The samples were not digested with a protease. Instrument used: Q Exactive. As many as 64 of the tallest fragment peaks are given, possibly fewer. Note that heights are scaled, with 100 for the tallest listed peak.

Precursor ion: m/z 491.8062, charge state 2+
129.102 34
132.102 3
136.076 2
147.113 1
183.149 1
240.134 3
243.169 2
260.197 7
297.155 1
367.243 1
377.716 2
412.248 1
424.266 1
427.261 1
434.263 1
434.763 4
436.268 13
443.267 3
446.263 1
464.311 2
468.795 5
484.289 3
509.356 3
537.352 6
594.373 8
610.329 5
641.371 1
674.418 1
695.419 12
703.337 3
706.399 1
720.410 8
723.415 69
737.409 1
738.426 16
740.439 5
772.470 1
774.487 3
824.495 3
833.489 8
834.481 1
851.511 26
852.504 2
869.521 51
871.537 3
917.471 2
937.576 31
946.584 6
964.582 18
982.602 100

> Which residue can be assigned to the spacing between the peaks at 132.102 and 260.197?
The spacing comes out at 128.095. That corresponds to lysine (K), residue mass 128.095.

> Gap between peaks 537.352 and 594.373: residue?
It works out to 57.021, which fits glycine (G) (residue mass 57.021).

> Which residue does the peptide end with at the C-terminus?
The residue is leucine or isoleucine (L/I).

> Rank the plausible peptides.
{"LPRGIGEKL": "firm, 99%"}

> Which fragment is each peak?
mz,ion
132.10,y1
183.15,a2
243.17,y2-NH3
260.20,y2
367.24,b3
424.27,b4
446.26,y4
509.36,a5
537.35,b5
594.37,b6
610.33,internal PRGIGE
695.42,a7
723.42,b7
772.47,y7
834.48,b8-NH3
851.51,b8
869.52,y8
982.60,p

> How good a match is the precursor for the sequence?
m/z (calc) = 491.8058; error = +0.7 ppm.

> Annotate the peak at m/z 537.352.
The ion at m/z 537.352 is b5, corresponding to the first 5 residues (LPRGI), charge 1+.